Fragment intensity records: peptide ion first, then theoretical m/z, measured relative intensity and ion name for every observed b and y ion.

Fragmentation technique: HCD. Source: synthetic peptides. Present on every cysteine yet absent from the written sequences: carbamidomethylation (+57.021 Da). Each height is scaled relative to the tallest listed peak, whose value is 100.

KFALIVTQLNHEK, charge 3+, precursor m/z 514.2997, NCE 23
147.113	12	y1+
207.111	1	y3++
264.132	3	y4++
276.155	9	y2+
287.192	1	b5++
320.674	10	y5++
336.726	9	b6++
347.208	3	b3+
384.704	9	y6++
387.250	15	b7++
413.214	8	y3+
435.227	58	y7++
451.279	4	b8++
460.292	14	b4+
484.762	24	y8++
507.821	2	b9++
527.257	33	y4+
541.304	11	y9++
564.842	1	b10++
573.376	60	b5+
597.846	11	y10++
633.364	54	y11++
633.372	54	b11++
640.341	33	y5+
672.444	32	b6+
697.893	13	b12++
706.898	100	y12++
768.400	19	y6+
773.492	6	b7+
869.448	31	y7+
901.551	8	b8+
968.516	8	y8+
1081.600	2	y9+
1128.678	1	b10+

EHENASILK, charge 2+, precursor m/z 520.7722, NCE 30
147.113	100	y1+
260.197	44	y2+
267.109	64	b2+
373.281	7	y3+
396.151	17	b3+
456.251	64	y8++
460.313	22	y4+
510.194	7	b4+
531.350	14	y5+
645.393	45	y6+
668.263	16	b6+
774.436	75	y7+
781.348	31	b7+
894.432	19	b8+

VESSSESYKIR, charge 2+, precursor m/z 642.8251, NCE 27
175.119	25	y1+
229.118	47	b2+
288.203	8	y2+
316.150	12	b3+
416.298	8	y3+
441.738	7	y7++
485.254	10	y8++
528.770	100	y9++
579.361	9	y4+
593.291	43	y10++
666.393	25	y5+
795.436	12	y6+
882.468	30	y7+
969.500	24	y8+
1056.532	78	y9+
1110.531	7	b10+
1185.575	7	y10+

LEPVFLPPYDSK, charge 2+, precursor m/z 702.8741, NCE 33
147.113	23	y1+
234.145	9	y2+
243.134	23	b2+
340.187	3	b3+
439.255	3	b4+
581.811	11	y10++
609.288	10	y5+
706.341	100	y6+
819.425	15	y7+
966.493	21	y8+
1065.562	6	y9+
1162.614	6	y10+

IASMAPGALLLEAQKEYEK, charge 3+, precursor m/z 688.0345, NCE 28
147.113	3	y1+
185.128	28	b2+
272.160	11	b3+
276.155	3	y2+
403.201	2	b4+
439.219	4	y3+
448.230	1	y7++
474.238	3	b5+
512.751	1	y8++
568.261	3	y4+
569.293	1	y9++
625.835	1	y10++
628.312	2	b7+
682.377	7	y11++
696.356	2	y5+
699.349	1	b8+
717.896	2	y12++
746.406	4	y13++
794.933	100	y14++
812.433	1	b9+
812.442	1	b16++
824.415	3	y6+
830.451	34	y15++
895.452	6	y7+
895.971	8	y16++
925.518	1	b10+
939.487	51	y17++
975.006	20	y18++
1024.495	9	y8+
1137.579	9	y9+
1250.663	6	y10+
1363.747	3	y11+
1434.784	1	y12+
1491.805	1	y13+
1588.858	3	y14+

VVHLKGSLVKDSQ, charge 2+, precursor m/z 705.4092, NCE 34
147.076	17	y1+
199.144	3	b2+
234.108	11	y2+
336.203	100	b3+
349.135	3	y3+
417.763	1	b8++
449.287	23	b4+
467.298	3	b9++
477.230	35	y4+
481.269	3	y9++
531.345	3	b10++
537.811	1	y10++
576.299	10	y5+
577.382	5	b5+
588.859	12	b11++
606.341	32	y11++
632.375	6	b12++
634.404	3	b6+
655.875	5	y12++
689.383	3	y6+
721.436	4	b7+
776.415	3	y7+
833.436	19	y8+
933.588	14	b9+
961.531	30	y9+
1061.683	2	b10+
1074.615	16	y10+
1176.710	3	b11+
1211.674	5	y11+
1263.742	1	b12+

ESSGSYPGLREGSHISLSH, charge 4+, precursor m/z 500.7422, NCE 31
156.077	27	y1+
217.082	4	b2+
243.109	15	y2+
278.658	1	y5++
347.188	3	y6++
356.193	3	y3+
390.704	1	y7++
419.214	3	y8++
431.562	3	y12+++
443.225	22	y4+
463.913	100	y13+++
518.267	30	y14+++
547.278	7	y15+++
556.309	9	y5+
561.786	2	y10++
566.285	18	y16+++
595.296	8	y17+++
618.328	7	y11++
646.839	14	y12++
693.368	2	y6+
695.365	86	y13++
776.897	6	y14++
820.413	2	y15++
848.924	3	y16++
1235.649	1	y11+

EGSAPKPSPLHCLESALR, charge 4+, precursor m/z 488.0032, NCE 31
175.119	30	y1+
187.071	3	b2+
288.203	24	y2+
359.240	18	y3+
399.213	3	y10+++
446.272	72	y4+
460.575	8	y12+++
493.248	49	y8++
503.273	9	y13+++
535.624	18	y14+++
549.790	6	y9++
559.303	10	y15+++
575.315	31	y5+
588.314	7	y16+++
598.316	81	y10++
607.321	8	y17+++
641.832	26	y11++
688.399	23	y6+
690.359	100	y12++
754.406	8	y13++
802.932	3	y14++
848.429	44	y7+
985.488	17	y8+
1195.625	3	y10+

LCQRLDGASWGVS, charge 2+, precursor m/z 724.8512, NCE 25
106.050	1	y1+
205.118	20	y2+
262.140	10	y3+
274.122	22	b2+
448.219	18	y4+
457.729	4	b8++
501.245	11	b9++
535.251	7	y5+
558.282	15	b4+
594.285	18	b10++
606.288	2	y6+
622.796	100	b11++
668.309	2	y12++
671.366	11	b5+
672.330	23	b12++
778.337	2	y8+
786.393	25	b6+
843.414	11	b7+
914.451	55	b8+
1001.483	59	b9+
1047.522	3	y10+
1175.580	9	y11+
1187.563	34	b10+
1244.584	82	b11+
1335.611	1	y12+